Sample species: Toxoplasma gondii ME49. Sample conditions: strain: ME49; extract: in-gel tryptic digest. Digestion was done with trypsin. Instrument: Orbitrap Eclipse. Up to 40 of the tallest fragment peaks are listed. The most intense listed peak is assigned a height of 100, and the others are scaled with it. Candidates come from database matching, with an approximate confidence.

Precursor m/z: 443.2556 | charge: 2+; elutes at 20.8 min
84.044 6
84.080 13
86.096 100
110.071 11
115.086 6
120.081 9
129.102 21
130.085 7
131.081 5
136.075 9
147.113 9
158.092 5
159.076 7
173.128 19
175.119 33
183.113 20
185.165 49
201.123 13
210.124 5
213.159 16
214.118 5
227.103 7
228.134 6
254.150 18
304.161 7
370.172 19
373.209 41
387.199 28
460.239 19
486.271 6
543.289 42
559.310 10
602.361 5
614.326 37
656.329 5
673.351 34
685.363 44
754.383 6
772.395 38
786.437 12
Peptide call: VLNVSPEK (prob. 99%)
Modified residues: none | Formula: C39H68N10O13 | Monoisotopic mass: 884.4967 Da | Mass error: -0.1 ppm | Explained intensity: 48% | Bonds covered: 6 of 7 | From protein: 60S ribosomal export protein NMD3 (TGME49_216480, S8EWU8) | Location: 309-316 | Observed mass: 884.497 Da
Assignments:
147.113 y1
373.209 y3
460.239 y4
559.310 y5
673.351 y6
786.437 y7
213.159 b2
129.102 y1-H2O
130.085 y1-NH3
656.329 y6-NH3
185.165 a2
214.118 internal NV
227.103 internal PE
228.134 internal LN
84.044 immonium E-H2O
84.080 immonium K-NH3
86.096 immonium L/I